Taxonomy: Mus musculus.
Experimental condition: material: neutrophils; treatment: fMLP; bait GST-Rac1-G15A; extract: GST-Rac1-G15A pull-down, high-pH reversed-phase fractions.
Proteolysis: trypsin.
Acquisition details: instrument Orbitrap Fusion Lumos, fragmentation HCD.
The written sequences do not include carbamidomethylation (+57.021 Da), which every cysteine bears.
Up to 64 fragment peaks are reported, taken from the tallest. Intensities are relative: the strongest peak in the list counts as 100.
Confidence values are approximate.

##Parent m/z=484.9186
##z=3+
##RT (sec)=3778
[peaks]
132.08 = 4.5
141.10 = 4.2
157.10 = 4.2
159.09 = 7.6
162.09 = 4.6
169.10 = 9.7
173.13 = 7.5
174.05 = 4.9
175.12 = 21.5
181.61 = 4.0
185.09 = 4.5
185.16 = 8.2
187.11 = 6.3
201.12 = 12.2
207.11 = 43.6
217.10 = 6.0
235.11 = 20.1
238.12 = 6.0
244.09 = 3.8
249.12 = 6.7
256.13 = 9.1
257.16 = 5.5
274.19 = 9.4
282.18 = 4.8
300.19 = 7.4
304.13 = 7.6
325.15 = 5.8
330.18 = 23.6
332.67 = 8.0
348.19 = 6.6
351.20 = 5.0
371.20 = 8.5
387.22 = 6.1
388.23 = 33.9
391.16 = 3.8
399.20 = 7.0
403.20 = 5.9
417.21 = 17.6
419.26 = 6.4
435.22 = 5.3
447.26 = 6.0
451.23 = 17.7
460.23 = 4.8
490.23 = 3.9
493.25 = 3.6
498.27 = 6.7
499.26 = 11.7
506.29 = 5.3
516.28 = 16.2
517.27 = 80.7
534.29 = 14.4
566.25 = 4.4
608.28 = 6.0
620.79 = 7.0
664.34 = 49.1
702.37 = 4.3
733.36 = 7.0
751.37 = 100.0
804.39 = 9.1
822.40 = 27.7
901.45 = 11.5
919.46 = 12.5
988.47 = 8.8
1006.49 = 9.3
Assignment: FSLVSPASFENVR (very high)
Molecular formula: C66H101N17O20 | Theoretical neutral mass: 1451.7409 Da | Error: -4.7 ppm | Explained intensity: 86% | Neutral mass: 1451.734 Da
Ions assigned:
* 141.10 = internal PA-28
* 157.10 = internal SP-28
* 169.10 = internal PA
* 173.13 = internal SL-28
* 175.12 = y1
* 185.09 = internal SP
* 187.11 = internal VS
* 201.12 = internal SL
* 207.11 = a2
* 217.10 = b2-18
* 235.11 = b2
* 238.12 = internal SPA-18
* 244.09 = internal EN
* 256.13 = internal SPA
* 257.16 = y2-17
* 274.19 = y2
* 282.18 = internal SLV-18
* 300.19 = internal SLV
* 330.18 = b3-18
* 332.67 = y5(2+)
* 348.19 = b3
* 371.20 = y3-17
* 387.22 = internal SLVS
* 388.23 = y3
* 391.16 = internal FEN
* 403.20 = y7-17(2+)
* 419.26 = a4
* 447.26 = b4
* 451.23 = y8-18(2+)
* 460.23 = y8(2+)
* 490.23 = internal FENV
* 499.26 = y4-18
* 506.29 = a5
* 516.28 = b5-18
* 517.27 = y4
* 534.29 = b5
* 664.34 = y5
* 702.37 = b7
* 733.36 = y6-18
* 751.37 = y6
* 804.39 = y7-18
* 822.40 = y7
* 901.45 = y8-18
* 919.46 = y8
* 988.47 = y9-18
* 1006.49 = y9